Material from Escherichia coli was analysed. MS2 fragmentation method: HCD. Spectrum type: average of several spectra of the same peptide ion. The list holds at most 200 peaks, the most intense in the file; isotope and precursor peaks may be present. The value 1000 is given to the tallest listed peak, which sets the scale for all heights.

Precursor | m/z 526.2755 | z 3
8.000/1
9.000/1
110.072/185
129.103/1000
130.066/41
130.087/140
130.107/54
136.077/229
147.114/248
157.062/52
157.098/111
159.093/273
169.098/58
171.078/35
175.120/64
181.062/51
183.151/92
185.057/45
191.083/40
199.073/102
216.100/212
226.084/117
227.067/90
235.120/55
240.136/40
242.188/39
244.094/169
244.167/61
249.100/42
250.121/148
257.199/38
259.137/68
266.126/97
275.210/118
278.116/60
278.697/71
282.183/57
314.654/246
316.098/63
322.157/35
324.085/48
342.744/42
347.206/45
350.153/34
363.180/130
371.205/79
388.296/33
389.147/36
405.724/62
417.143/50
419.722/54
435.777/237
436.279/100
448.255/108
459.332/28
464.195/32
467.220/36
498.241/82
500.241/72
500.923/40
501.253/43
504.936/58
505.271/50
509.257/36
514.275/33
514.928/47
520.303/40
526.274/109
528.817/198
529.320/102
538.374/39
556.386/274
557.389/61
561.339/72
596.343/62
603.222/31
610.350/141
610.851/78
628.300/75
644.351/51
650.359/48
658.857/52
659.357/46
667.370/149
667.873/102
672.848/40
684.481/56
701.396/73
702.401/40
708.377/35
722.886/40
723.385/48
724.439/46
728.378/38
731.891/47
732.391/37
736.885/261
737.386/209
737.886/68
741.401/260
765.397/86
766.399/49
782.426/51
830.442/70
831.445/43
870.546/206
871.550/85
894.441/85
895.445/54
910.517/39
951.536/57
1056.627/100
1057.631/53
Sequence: NENYWGEKPAIKK 99%
Chemical formula: C72H109N19O21
Theoretical neutral mass: 1575.8045 Da
Explained intensity: 52%
Bonds covered: 11 of 12
Source protein: Nickel-binding periplasmic protein (nikA, P33590)
Protein positions: 203-215
Protein's organism: Escherichia coli
Stretches of unproven order: G6-E7
Explained peaks: 147.114: y1, 275.210: y2, 388.296: y3, 459.332: y4, 556.386: y5, 278.697: y5(2+), 684.481: y6, 342.744: y6(2+), 870.546: y8, 435.777: y8(2+), 1056.627: y9, 528.817: y9(2+), 610.350: y10(2+), 667.370: y11(2+), 731.891: y12(2+), 244.094: b2, 129.103: y1-H2O, 130.087: y1-NH3, 257.199: y2-H2O, 520.303: y9-NH3(2+), 658.857: y11-NH3(2+), 722.886: y12-H2O(2+), 723.385: y12-NH3(2+), 226.084: b2-H2O, 227.067: b2-NH3, 216.100: a2, 526.274: prec(3+), 282.183: internal PAI, 464.195: internal NYW, 501.253: internal WGEK, 136.077: imm. Y, 159.093: imm. W, 130.107: y1-H2O+i, 436.279: y8(2+)+i, 529.320: y9(2+)+i, 557.389: y5+i, 610.851: y10(2+)+i, 659.357: y11-NH3(2+)+i, 667.873: y11(2+)+i, 732.391: y12(2+)+i, 871.550: y8+i, 1057.631: y9+i